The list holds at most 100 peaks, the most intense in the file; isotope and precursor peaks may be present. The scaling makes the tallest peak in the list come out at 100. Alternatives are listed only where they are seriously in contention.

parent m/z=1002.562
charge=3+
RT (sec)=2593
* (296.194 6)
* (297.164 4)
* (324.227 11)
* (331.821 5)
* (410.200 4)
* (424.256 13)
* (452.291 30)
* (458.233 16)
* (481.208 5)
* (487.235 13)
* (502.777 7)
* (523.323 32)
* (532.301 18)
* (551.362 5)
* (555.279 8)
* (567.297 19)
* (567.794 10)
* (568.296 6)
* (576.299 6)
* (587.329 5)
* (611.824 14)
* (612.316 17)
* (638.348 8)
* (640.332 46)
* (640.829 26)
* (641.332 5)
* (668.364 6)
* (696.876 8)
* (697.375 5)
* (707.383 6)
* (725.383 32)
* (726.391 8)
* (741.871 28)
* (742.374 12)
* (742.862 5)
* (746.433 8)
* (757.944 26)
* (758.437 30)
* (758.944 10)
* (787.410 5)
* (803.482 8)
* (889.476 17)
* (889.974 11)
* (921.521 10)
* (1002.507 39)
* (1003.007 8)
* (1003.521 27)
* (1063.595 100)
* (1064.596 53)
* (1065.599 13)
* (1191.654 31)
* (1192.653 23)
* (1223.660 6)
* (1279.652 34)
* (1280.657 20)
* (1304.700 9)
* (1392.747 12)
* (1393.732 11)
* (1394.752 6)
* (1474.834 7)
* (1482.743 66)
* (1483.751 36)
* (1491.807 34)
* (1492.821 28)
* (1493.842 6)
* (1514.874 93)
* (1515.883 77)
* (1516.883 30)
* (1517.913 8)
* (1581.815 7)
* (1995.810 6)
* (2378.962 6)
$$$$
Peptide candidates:
1. SPPQTTLPVTEAGLVPLLQPYGPYVLVR, very likely
Modified residues: none | Monoisotopic mass: 3004.6637 Da | Bonds covered: 8 of 27 | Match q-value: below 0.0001 | Protein match: Tyrosine-protein kinase MasK (masK, Q1DB00) | Order not shown by the fragments: S1-Q4, T5-L7, P8-G13, P16-L18, P20-Y21, G22-R28
Assigned peaks: 803.482 y7, 1063.595 y9, 532.301 y9^2, 1191.654 y10, 1514.874 y13, 757.944 y13^2, 410.200 b4, 725.383 b7, 1279.652 b13, 1392.747 b14, 1491.807 b15, 324.227 int(PLL), 481.208 int(YGPY), 555.279 int(PVTEAG), 638.348 int(PPQTTL), 726.391 b7+i, 1064.596 y9+i, 1065.599 y9+2i, 1192.653 y10+i, 1280.657 b13+i, 1492.821 b15+i, 1515.883 y13+i, 1516.883 y13+2i

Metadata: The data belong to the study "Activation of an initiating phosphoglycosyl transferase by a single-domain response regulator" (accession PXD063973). Taxonomy: Myxococcus xanthus DK 1622. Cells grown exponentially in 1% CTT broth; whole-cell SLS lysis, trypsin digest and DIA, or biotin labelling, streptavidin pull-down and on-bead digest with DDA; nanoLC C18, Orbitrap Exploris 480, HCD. The sample: strain: DK1622 background; material: cells. The proteins were cleaved with trypsin. Fragmentation: HCD; instrument: Orbitrap Exploris 480.